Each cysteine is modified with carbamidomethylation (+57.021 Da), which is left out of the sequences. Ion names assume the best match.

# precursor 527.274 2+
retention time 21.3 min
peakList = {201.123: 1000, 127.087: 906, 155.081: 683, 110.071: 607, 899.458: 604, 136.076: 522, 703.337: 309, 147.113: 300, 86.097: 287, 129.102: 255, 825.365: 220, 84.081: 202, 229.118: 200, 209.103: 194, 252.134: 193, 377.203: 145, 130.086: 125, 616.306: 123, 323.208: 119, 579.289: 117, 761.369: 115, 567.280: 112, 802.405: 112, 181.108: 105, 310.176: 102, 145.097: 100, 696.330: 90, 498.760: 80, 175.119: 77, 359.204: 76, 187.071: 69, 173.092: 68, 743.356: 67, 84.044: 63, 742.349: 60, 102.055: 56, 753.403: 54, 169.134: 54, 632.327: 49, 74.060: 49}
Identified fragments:
- 84.044: imm E-H2O
- 102.055: imm E
- 127.087: a2
- 155.081: b2
- 175.119: y1
- 252.134: b3
- 359.204: y3
- 498.760: y10++
- 616.306: y6
- 703.337: y7
- 802.405: y8
- 899.458: y9
Best hit: GPPVSGAEPSR
Match probability: 99%
Molecular formula: C44H72N14O16
Matched intensity: 38%
Backbone bonds with an ion: 7 of 10
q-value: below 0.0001
From protein: Serine/threonine-protein kinase A-Raf (Araf, P04627)
Protein positions: 6-16
Protein's organism: Mus musculus
Residues whose order the peaks leave open: G6-E8, P9-S10

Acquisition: The specimen is from Mus musculus. Conditions of this sample: material: brain tryptic digest; dose: 100 ng peptide injected. The digestion used trypsin. Precursors were fragmented using HCD; instrument: Q Exactive.